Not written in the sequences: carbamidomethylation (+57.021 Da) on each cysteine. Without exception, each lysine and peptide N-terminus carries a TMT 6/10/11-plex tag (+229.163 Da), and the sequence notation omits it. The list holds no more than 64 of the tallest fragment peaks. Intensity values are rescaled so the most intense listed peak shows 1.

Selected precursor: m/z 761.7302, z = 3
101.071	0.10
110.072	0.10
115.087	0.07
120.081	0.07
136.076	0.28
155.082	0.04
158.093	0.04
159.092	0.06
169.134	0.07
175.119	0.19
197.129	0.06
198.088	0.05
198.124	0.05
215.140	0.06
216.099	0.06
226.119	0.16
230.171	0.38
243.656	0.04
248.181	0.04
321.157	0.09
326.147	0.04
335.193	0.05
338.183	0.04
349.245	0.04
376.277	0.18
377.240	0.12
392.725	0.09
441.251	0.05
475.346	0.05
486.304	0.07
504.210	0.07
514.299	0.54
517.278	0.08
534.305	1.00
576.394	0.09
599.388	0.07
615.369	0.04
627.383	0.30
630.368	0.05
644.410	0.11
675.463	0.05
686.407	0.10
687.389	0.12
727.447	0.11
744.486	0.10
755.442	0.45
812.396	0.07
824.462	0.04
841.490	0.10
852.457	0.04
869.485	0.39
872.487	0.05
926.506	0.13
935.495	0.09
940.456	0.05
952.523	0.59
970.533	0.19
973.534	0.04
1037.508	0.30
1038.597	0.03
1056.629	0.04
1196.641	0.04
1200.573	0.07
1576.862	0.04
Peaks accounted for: 175.119: y1+, 338.183: y2+, 534.305: y4+, 812.396: y6+, 940.456: y7+, 1037.508: y8+, 1200.573: y9+, 377.240: b1+, 514.299: b2+, 627.383: b3+, 755.442: b4+, 869.485: b5+, 970.533: b6+, 158.093: y1-NH3+, 321.157: y2-NH3+, 517.278: y4-NH3+, 852.457: b5-NH3+, 952.523: b6-H2O+, 349.245: a1+, 486.304: a2+, 599.388: a3+, 727.447: a4+, 841.490: a5+, 169.134: int(PV-CO), 197.129: int(PV), 198.088: int(NT-H2O), 198.124: int(PQ-CO), 215.140: int(TL), 216.099: int(NT), 226.119: int(PQ), 504.210: int(PQYD), 101.071: imm(Q), 110.072: imm(H), 120.081: imm(F), 136.076: imm(Y), 230.171: tag ion
Suggested sequence: FHLQNTLYPQYDPVYR, probability 0.99
Formula: C105[13C]4H156N25[15N]O28; Matched intensity: 77%; Organism: Homo sapiens; Order taken from the database: Y11-D12, P13-V14

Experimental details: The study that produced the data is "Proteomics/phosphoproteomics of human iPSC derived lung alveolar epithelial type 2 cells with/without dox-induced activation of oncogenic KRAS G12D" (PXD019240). The sample is from Homo sapiens. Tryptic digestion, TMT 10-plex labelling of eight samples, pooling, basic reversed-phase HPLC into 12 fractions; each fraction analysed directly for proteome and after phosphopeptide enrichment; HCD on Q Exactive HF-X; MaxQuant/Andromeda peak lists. Sample details: strain: iPSC line with NKX2-1 GFP and SFTPC tdTomato reporters; material: iPSC-derived alveolar epithelial type 2 cells; genotype: doxycycline-inducible KRAS G12D in AAVS1; extract: whole proteome; tmt mix: doxycycline vs vehicle. Protease for the digest: trypsin. The experiment used Q Exactive HF-X as its mass spectrometer. Note that fragments of known charge are reported as if singly charged.